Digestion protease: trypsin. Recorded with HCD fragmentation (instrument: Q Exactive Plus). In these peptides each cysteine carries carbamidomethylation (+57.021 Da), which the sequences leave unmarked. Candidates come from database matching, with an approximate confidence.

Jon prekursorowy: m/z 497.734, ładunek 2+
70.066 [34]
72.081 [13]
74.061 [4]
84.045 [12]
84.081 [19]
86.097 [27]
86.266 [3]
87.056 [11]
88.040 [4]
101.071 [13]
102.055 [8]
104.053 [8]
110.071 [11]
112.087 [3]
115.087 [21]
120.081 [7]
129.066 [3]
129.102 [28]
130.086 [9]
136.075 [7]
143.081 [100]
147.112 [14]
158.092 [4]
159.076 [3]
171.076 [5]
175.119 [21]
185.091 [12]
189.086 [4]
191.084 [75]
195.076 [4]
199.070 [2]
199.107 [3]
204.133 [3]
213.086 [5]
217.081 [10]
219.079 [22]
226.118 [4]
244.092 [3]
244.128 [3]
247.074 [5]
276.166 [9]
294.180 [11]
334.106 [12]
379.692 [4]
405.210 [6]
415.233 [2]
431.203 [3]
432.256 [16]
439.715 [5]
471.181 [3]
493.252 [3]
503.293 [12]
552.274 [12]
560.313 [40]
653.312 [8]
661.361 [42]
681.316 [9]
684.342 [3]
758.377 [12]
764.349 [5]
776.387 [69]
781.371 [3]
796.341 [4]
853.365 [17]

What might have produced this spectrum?
SMDTGAGSIR (0.99)

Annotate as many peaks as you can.
y1 = 175.119, y4 = 432.256, y5 = 503.293, y6 = 560.313, y7 = 661.361, y8 = 776.387, b2 = 219.079, b3 = 334.106, y1-NH3 = 158.092, y4-NH3 = 415.233, y8-H2O = 758.377, y8-H2O++ = 379.692, a2 = 191.084, GA-CO internal = 101.071, GA internal = 129.066, TG internal = 159.076, DT-CO internal = 189.086, DT-H2O internal = 199.070, DT internal = 217.081, MD internal = 247.074, imm. T = 74.061, imm. L/I = 86.097, imm. D = 88.040, imm. M = 104.053, imm. R-NH3 = 112.087

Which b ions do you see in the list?
b2 and b3.